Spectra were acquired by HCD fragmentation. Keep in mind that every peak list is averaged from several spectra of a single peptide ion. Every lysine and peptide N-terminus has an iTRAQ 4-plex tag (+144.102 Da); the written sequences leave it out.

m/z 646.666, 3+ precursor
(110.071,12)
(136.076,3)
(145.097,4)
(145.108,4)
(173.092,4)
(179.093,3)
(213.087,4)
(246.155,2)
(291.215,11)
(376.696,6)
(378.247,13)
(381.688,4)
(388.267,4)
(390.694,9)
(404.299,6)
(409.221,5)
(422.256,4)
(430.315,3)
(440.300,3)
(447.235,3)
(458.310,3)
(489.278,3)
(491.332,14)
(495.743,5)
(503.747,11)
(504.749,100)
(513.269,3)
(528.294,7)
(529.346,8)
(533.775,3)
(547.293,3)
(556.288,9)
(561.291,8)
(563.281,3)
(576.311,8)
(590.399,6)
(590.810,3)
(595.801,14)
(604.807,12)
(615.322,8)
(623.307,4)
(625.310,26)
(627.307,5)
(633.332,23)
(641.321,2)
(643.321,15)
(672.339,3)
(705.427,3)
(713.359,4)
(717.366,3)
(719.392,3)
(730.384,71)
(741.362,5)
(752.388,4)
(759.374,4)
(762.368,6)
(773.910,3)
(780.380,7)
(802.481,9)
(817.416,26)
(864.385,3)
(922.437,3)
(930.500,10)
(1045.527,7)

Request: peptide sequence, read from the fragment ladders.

The precursor sits at m/z 646.666 with charge 3+, so the neutral mass is 1936.976 Da.

y ladder as read from the C-terminus, with water plus a proton (19.018) as the base:
y ion 489.278: +470.260 = residues not identified by this step
y ion 576.311: +87.033 = S
y ion 633.332: +57.021 = G
y ion 730.384: +97.052 = P
y ion 817.416: +87.032 = S
y ion 930.500: +113.084 = L/I
y ion 1045.527: +115.027 = D
Going from the last y ion to the whole peptide (MH+): 892.46 = residues not identified by this step

Here is the b series, read from the N-terminus and starting from a proton (1.007):
b1 246.155: +245.148 = T with the terminal +144.10
b2 409.221: +163.066 = Y
b3 556.288: +147.067 = F
b4 643.321: +87.033 = S
b5 780.380: +137.059 = H

The complement of y 1045.527 lies 113.08 from b 780.380: L/I

Result: TYFSHLDLSPGS[gap 470.260], incomplete where a mass is shown. Any L could be I.

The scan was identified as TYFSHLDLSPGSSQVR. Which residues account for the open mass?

470.260 Da is SQVR, whose residues add up to 470.260.
Total: 1936.976 Da calculated, 1936.976 Da from the precursor.

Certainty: very strong
Peak labels: 504.749 b7(2+) | 730.384 y7 | 625.310 b4-H2O | 817.416 y8 | 633.332 y6 | 643.321 b4 | 595.801 b9-H2O(2+) | 604.807 b9(2+) | 110.071 imm. H | 930.500 y9 | 390.694 b5(2+) | 556.288 b3 | 576.311 y5 | 615.322 y6-H2O | 561.291 b8(2+) | 1045.527 y10 | 528.294 a3 | 780.380 b5 | 762.368 b5-H2O | 495.743 b7-H2O(2+) | 409.221 b2 | 713.359 y7-NH3 | 145.108 whole tag | 381.688 b5-H2O(2+) | 752.388 a5 | 489.278 y4 | 447.235 b6(2+) | 136.076 imm. Y | 246.155 b1